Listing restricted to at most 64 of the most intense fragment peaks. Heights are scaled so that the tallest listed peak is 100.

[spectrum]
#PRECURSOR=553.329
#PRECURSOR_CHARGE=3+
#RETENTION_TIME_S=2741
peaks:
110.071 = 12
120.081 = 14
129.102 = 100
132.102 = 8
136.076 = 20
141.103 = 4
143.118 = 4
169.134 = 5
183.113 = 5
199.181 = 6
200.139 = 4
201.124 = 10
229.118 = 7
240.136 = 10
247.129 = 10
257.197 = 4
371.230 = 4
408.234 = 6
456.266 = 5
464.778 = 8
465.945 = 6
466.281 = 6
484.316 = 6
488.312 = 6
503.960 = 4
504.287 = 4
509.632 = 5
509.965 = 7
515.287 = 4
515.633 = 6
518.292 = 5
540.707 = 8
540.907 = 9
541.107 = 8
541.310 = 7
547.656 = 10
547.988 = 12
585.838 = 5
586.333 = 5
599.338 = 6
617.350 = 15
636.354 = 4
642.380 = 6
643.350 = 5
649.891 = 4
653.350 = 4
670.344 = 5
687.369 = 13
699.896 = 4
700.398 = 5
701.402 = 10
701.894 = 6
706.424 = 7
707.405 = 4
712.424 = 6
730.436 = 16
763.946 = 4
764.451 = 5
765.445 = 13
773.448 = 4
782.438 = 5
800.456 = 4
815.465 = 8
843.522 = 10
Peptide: KKEETAKLIEKLDI
Estimated confidence: firm
Bonds covered: 11 of 13
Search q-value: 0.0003
Organism: Homo sapiens
Order taken from the database: T5-A6
Peak identities: y1 at 132.102; y2 at 247.129; y4 at 488.312; y5 at 617.350; y6 at 730.436; y7 at 843.522; y12²⁺ at 701.402; y13²⁺ at 765.445; b2 at 257.197; b2²⁺ at 129.102; b4 at 515.287; b6 at 687.369; b7 at 815.465; b7²⁺ at 408.234; b8²⁺ at 464.778; b10²⁺ at 585.838; b11²⁺ at 649.891; b12²⁺ at 706.424; b13²⁺ at 763.946; y2-H2O at 229.118; y5-H2O at 599.338; y6-H2O at 712.424; b6-NH3 at 670.344; b8-NH3²⁺ at 456.266; p-NH3³⁺ at 547.656; internal AK at 200.139; internal IEK at 371.230; internal KLIE at 484.316; p-NH3³⁺ 13C at 547.988; b13²⁺ 13C at 764.451

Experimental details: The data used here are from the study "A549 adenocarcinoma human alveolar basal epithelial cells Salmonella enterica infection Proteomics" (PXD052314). Species listed for the study: Escherichia coli and Homo sapiens. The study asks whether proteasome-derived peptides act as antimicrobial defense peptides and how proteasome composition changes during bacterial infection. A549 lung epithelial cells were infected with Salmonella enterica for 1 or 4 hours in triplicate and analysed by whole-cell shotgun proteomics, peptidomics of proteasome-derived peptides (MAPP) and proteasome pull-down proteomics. Recorded for this sample: strain: A549; material: cells. The experiment did not involve protease digestion of the sample. These are HCD spectra acquired on Orbitrap Exploris 480.